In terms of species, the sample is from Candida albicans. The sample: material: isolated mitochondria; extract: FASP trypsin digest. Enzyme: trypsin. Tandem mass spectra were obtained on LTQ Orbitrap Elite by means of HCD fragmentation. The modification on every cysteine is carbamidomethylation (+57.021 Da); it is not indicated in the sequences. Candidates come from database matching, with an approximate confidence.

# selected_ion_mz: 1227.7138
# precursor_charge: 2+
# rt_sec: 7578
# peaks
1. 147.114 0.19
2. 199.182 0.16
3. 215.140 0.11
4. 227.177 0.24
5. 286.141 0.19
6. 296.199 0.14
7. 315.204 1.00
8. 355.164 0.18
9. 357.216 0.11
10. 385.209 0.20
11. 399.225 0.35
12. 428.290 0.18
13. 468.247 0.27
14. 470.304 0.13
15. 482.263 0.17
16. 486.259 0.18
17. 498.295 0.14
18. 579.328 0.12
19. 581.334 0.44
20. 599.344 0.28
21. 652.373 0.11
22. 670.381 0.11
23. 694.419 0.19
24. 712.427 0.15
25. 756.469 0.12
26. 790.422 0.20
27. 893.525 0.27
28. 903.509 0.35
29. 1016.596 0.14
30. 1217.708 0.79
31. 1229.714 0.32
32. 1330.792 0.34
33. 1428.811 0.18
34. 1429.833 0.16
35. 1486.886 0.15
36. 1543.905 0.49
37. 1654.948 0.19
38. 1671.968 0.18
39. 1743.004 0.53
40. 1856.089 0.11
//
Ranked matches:
1. LLGDVTIAQGGVLPNIHQSLLPAK: 99%
Theoretical neutral mass: 2453.4006 Da; Precursor mass error: +5.1 ppm; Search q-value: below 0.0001; Protein match: Histone H2A.2 (HTA2, Q59VP2); Protein's organism: Candida albicans; Precursor neutral mass: 2453.413 Da; Stretches of unproven order: G3-D4, G11-V12, P14-I16, Q18-L20, P22-A23
Interpreted peaks: y1 147.114 | a2 199.182 | internal TI 215.140 | b2 227.177 | internal LGD 286.141 | y3 315.204 | internal LGDV 385.209 | b4 399.225 | y4 428.290 | b5 498.295 | b6-H2O 581.334 | b6 599.344 | b7-H2O 694.419 | b7 712.427 | y7 756.469 | y8 893.525 | y11 1217.708 | y12 1330.792 | y14 1486.886 | y15 1543.905 | y16-NH3 1654.948 | y16 1671.968 | y17 1743.004 | y18 1856.089